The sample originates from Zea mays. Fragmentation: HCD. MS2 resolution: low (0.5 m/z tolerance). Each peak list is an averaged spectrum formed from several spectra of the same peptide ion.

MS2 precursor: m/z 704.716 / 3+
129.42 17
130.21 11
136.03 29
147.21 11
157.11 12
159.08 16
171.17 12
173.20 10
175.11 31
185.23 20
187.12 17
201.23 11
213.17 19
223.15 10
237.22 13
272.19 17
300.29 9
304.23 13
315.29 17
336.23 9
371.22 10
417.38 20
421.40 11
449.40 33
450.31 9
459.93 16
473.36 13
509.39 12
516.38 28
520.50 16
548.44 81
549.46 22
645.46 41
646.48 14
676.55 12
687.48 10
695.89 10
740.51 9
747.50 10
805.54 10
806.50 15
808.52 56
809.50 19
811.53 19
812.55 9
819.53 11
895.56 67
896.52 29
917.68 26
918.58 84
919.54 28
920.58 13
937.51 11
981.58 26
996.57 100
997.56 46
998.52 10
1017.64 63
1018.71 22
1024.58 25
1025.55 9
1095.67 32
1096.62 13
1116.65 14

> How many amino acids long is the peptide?
Residue count: 19.

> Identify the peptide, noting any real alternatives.
VLVHVPSGEVVTSYEVLER
Estimated confidence: high

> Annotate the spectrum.
136.03  imm Y
175.11  y1
185.23  a2
213.17  b2
304.23  y2
417.38  y3
421.40  a4
449.40  b4
450.31  b4 M+1
459.93  b9^2+
509.39  b10^2+
516.38  y4
548.44  b5 or y9^2+
645.46  y5 or b6
808.52  y6
809.50  y6 M+1
895.56  y7
896.52  y7 M+1
918.58  b9
919.54  b9 M+1
996.57  y8
997.56  y8 M+1
1017.64  b10
1018.71  b10 M+1
1095.67  y9
1096.62  y9 M+1
1116.65  b11

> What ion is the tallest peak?
m/z 996.57 is due to y8, that is, the last 8 residues (TSYEVLER), charge 1+.

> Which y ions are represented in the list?
y1, y2, y3, y4, y6, y7, y8 and y9.